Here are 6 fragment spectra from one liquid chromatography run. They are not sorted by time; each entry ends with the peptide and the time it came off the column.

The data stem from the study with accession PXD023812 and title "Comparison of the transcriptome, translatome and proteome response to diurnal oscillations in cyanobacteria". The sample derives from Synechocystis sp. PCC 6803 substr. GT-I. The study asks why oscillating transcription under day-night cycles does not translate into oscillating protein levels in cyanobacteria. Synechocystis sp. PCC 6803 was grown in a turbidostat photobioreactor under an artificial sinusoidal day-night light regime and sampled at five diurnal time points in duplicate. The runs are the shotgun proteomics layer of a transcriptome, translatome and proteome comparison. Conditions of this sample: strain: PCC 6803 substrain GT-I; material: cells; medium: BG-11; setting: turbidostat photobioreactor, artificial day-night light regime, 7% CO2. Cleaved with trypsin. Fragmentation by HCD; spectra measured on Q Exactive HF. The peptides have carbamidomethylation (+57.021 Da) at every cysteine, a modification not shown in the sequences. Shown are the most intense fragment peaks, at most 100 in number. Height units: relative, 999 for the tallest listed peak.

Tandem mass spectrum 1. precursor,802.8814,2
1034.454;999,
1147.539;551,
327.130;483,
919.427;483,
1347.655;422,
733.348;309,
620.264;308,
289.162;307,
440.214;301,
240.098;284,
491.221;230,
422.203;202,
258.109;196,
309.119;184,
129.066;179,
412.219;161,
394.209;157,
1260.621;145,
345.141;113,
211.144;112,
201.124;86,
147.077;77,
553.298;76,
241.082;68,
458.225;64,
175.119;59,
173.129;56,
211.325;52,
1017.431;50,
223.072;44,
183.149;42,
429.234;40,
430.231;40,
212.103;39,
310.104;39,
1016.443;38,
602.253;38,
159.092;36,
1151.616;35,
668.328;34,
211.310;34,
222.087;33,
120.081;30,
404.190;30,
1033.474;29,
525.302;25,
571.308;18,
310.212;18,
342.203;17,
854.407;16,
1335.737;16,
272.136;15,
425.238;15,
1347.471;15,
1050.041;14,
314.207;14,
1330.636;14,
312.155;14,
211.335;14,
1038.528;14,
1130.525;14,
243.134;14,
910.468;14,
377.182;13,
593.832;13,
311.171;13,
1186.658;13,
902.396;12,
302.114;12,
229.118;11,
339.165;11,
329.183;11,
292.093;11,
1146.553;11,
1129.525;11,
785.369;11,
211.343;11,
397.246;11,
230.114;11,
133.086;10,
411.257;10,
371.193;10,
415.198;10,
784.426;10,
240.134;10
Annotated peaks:
1034.454: y8
1147.539: y9
327.130: b3-H2O
919.427: y7
1347.655: y11
733.348: y6
620.264: y5
289.162: y2
440.214: b4-H2O
240.098: b2-H2O
491.221: y4
258.109: b2
1260.621: y10
345.141: b3
201.124: internal SL
553.298: b5-H2O
241.082: b2-NH3
458.225: b4
175.119: y1
173.129: internal SL-CO
1017.431: y8-NH3
429.234: internal SLID
430.231: a4
1016.443: y8-H2O
602.253: y5-H2O
159.092: immonium W
668.328: b6-H2O
404.190: y3
571.308: b5
342.203: internal LID
854.407: b7-H2O
272.136: y2-NH3
314.207: internal SLI
1330.636: y11-NH3
1130.525: y9-H2O iso1
243.134: internal LE
311.171: internal QSL-H2O
902.396: y7-NH3
302.114: internal DW
229.118: internal ID
329.183: internal QSL
1129.525: y9-H2O
230.114: a2
415.198: internal IDW
Sequence: EQSLIDWLESN(+0.98)NR (0.98)
Elution time: 60.4 minutes

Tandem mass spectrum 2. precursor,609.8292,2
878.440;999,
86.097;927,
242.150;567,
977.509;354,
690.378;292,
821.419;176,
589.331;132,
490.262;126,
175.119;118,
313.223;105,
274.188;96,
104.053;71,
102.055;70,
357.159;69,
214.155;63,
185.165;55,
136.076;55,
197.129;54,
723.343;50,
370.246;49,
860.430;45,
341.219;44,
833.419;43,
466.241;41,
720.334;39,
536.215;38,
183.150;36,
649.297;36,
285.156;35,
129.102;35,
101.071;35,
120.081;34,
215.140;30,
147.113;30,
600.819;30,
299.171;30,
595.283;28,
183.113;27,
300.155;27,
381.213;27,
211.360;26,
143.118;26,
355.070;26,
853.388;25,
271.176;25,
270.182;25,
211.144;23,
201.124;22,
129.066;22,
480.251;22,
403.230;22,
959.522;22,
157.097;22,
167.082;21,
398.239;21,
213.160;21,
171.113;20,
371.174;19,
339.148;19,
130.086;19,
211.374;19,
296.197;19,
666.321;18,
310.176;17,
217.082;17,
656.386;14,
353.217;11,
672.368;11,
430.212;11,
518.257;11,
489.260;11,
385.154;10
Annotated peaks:
878.440: y8
86.097: immonium L/I
242.150: b3
977.509: y9
690.378: y6
821.419: y7
589.331: y5
490.262: y4
175.119: y1
313.223: a4
274.188: y2
104.053: immonium M
102.055: immonium E
214.155: a3
185.165: internal IV-CO
370.246: a5
860.430: y8-H2O
341.219: b4
129.102: internal VG-CO
101.071: a2
600.819: parent-H2O^2+
183.113: internal TV-H2O
143.118: internal GI-CO
270.182: internal GIV
201.124: internal TV
129.066: b2
480.251: y9-H2O^2+
403.230: y3
157.097: internal VG
398.239: b5
213.160: internal IV
171.113: internal GI
217.082: internal SE
672.368: y6-H2O
489.260: y9^2+
Sequence: AGIVGMTVSEVR (0.99)
Elution time: 40.2 minutes

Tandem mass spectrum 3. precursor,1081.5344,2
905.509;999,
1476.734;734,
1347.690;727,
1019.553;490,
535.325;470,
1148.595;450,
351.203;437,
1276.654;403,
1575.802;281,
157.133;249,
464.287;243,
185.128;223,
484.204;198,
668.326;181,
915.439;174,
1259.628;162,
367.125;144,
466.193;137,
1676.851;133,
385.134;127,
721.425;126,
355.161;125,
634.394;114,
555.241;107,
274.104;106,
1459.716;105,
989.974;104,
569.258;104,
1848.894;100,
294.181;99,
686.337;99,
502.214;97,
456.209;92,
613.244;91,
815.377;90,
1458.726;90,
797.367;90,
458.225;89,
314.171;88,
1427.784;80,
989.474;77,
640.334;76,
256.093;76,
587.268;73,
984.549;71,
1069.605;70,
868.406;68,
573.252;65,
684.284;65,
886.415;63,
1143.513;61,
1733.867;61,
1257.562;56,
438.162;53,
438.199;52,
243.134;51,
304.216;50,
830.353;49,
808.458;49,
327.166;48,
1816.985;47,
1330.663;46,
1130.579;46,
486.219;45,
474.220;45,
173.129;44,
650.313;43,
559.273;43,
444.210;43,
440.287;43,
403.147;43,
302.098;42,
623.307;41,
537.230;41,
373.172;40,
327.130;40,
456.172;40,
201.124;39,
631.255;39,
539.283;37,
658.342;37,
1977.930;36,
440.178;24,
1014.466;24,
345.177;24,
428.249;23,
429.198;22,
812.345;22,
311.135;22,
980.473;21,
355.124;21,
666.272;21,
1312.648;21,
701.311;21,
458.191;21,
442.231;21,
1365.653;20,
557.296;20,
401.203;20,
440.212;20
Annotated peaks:
905.509: y9
1476.734: y14
1347.690: y13
1019.553: y10
535.325: y5
1148.595: y11
351.203: y3
1276.654: y12
1575.802: y15
157.133: a2
464.287: y4
185.128: b2
668.326: b7-H2O
1259.628: y12-NH3
1676.851: y16
721.425: y7
634.394: y6
274.104: internal N(+0.98)GT
1459.716: y14-NH3
989.974: y19^2+ iso1
569.258: b6-H2O
1848.894: y18
294.181: y2
686.337: b7
815.377: b8
1458.726: y14-H2O
797.367: b8-H2O
458.225: a5
314.171: b3
989.474: y19^2+
256.093: internal N(+0.98)GT-H2O
587.268: b6
868.406: b9-H2O
886.415: b9
1143.513: b11
1733.867: y17
1257.562: b12
243.134: internal LE
808.458: y8
1330.663: y13-NH3
1130.579: y11-H2O
486.219: b5
173.129: internal TV-CO
559.273: a6
403.147: internal EN(+0.98)GT
302.098: internal EN(+0.98)G
373.172: internal N(+0.98)GTV
201.124: internal TV
658.342: a7
1977.930: y19
1014.466: b10
345.177: internal SSVA
429.198: b4
980.473: y19-H2O^2+
458.191: internal EAQE
442.231: internal PSSVA
401.203: a4
Sequence: ALEN(+0.98)GTVEAQENPSSVALGFK (0.99)
Elution time: 46.9 minutes

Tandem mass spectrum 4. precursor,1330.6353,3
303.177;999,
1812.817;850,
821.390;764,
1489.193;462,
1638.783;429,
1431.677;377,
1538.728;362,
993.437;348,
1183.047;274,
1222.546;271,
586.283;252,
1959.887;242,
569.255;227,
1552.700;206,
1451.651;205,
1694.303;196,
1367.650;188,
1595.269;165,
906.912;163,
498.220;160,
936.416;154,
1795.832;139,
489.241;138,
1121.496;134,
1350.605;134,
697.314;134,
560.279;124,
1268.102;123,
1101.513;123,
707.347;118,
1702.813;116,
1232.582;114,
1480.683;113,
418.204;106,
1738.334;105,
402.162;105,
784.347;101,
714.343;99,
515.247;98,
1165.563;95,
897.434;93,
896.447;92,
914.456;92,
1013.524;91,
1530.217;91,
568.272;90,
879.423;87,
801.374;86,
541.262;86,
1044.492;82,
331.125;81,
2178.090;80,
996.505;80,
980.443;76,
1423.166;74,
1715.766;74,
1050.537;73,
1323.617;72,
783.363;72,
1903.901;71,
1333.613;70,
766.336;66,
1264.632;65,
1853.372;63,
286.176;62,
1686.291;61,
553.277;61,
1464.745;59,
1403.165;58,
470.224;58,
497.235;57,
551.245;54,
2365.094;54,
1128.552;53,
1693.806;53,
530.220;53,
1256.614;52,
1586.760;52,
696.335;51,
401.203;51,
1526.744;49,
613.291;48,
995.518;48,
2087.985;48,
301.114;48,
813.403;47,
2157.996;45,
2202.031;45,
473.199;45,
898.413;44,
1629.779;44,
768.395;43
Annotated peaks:
303.177: y2
1812.817: y16
821.390: y7
1489.193: y27^2+
1638.783: y30^2+
1431.677: y26^2+
1538.728: y28^2+
993.437: y9
1183.047: y20^2+
1222.546: y11
586.283: b6
1959.887: y17
569.255: b6-NH3
1552.700: y14
1451.651: y13
1694.303: y31-NH3^2+
1367.650: y24^2+
1595.269: y29^2+
906.912: y16^2+
498.220: b5-NH3
936.416: y8
489.241: y4
1121.496: y10
1350.605: y12
697.314: b7-NH3
560.279: y5
1268.102: y22^2+
1101.513: y19^2+
707.347: y6
1702.813: y31^2+
1232.582: y21^2+
1480.683: y27-NH3^2+
418.204: y3
1738.334: y32^2+
402.162: internal TDNA
784.347: b8-NH3
714.343: b7
515.247: b5
897.434: b9-NH3
896.447: b9-H2O
914.456: b9
1013.524: b10
1530.217: y28-NH3^2+
568.272: b6-H2O
801.374: b8
1044.492: y18^2+
331.125: internal TDN
2178.090: b21
996.505: b10-NH3
980.443: y17^2+
1423.166: y26-NH3^2+
1715.766: y15
1323.617: y23-NH3^2+
783.363: b8-H2O
286.176: b3
553.277: internal YNKF
1403.165: y25^2+
497.235: b5-H2O
2365.094: y20
1128.552: b11
1693.806: y31-H2O^2+
1256.614: b13
1586.760: y29-NH3^2+
696.335: b7-H2O
401.203: b4
1526.744: b16
995.518: b10-H2O
2087.985: y18
301.114: internal DNA
2202.031: y19
1629.779: y30-H2O^2+
Sequence: ALTDNAQSLVN(+0.98)GAAQAVYNKFPYTTQTQGN(+0.98)NFAADQR (0.98)
Elution time: 58.7 minutes

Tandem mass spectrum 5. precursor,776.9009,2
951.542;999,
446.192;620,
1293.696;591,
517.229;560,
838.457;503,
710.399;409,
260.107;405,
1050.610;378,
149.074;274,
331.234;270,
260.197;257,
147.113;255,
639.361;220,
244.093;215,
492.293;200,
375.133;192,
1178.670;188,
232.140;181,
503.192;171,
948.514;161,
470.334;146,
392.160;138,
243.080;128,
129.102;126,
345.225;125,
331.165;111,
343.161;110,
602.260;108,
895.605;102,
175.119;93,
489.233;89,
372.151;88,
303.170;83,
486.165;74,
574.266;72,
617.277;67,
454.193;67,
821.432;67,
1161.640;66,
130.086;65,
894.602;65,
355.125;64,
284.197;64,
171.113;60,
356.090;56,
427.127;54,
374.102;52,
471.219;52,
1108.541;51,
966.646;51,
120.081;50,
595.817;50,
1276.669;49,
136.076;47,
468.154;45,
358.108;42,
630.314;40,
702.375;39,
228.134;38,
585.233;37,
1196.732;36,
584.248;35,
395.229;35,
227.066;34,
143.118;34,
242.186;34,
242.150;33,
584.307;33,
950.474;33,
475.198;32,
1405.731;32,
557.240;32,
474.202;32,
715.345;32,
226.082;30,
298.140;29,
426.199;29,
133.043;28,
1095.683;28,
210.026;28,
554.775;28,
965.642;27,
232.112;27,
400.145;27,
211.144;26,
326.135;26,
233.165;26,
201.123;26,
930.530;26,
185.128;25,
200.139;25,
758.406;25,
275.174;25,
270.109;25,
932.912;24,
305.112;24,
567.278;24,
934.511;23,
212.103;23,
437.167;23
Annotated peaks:
951.542: y8
1293.696: y11
838.457: y7
710.399: y6
260.107: b2
1050.610: y9
639.361: y5
244.093: internal QN(+0.98)
492.293: y4
375.133: b3
1178.670: y10
232.140: y2
503.192: b4
243.080: b2-NH3
345.225: y3
343.161: internal N(+0.98)QV
602.260: b5
175.119: y1
372.151: internal QN(+0.98)Q
486.165: b4-NH3
574.266: a5
821.432: y7-NH3
1161.640: y10-NH3
171.113: internal LG
471.219: internal QN(+0.98)QV
120.081: immonium F
1276.669: y11-NH3
358.108: b3-NH3
228.134: internal QV
585.233: b5-NH3
584.248: b5-H2O
143.118: internal LG-CO
242.150: internal LQ
475.198: a4
715.345: b6
232.112: a2
200.139: internal QV-CO
934.511: y8-NH3
Sequence: MQN(+0.98)QVLQAFFLGR (0.99)
Elution time: 62.0 minutes

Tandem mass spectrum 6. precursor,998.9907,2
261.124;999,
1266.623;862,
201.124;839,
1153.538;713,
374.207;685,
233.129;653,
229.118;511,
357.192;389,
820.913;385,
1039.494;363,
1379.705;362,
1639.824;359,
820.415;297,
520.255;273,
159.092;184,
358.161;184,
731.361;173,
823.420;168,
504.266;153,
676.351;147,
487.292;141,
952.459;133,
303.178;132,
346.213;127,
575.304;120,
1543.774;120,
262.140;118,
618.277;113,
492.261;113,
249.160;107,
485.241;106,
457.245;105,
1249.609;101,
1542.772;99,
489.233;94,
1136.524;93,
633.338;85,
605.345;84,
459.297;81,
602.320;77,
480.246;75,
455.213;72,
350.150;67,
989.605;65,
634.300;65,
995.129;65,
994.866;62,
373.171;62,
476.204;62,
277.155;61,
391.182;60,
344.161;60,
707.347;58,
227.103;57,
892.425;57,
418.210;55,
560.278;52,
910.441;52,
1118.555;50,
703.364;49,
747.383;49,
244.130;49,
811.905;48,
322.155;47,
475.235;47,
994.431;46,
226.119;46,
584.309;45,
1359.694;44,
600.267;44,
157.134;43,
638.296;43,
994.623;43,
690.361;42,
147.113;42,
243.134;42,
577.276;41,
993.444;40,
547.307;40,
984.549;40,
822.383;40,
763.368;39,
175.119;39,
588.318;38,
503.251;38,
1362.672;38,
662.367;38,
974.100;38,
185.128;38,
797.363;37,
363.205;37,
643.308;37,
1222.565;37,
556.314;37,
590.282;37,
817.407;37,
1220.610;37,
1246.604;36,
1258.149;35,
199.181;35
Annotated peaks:
261.124: internal PY
1266.623: y11
201.124: a2
1153.538: y10
374.207: internal PYI
233.129: internal PY-CO
229.118: b2
820.913: y14^2+ iso1
1039.494: y9
1379.705: y12
1639.824: y14
820.415: y14^2+
520.255: y9^2+
358.161: b3
731.361: b6
823.420: y7
504.266: y4
676.351: y6
487.292: internal PYII
952.459: y8
575.304: y5
1543.774: y13 iso1
262.140: y2
618.277: b5
249.160: internal YI-CO
1542.772: y13
455.213: b4
373.171: y3-H2O
277.155: internal YI
391.182: y3
227.103: internal EP
703.364: a6
244.130: y2-H2O
811.905: y14-NH3^2+
600.267: b5-H2O
157.134: internal AL-CO
690.361: y12^2+
147.113: y1
243.134: internal LE
577.276: y10^2+
763.368: y13-NH3^2+
503.251: internal LEPY
1362.672: y12-NH3
185.128: internal AL
590.282: a5
Sequence: DLEPYIINSEFTALES(+27.99)K (0.90)
Elution time: 64.1 minutes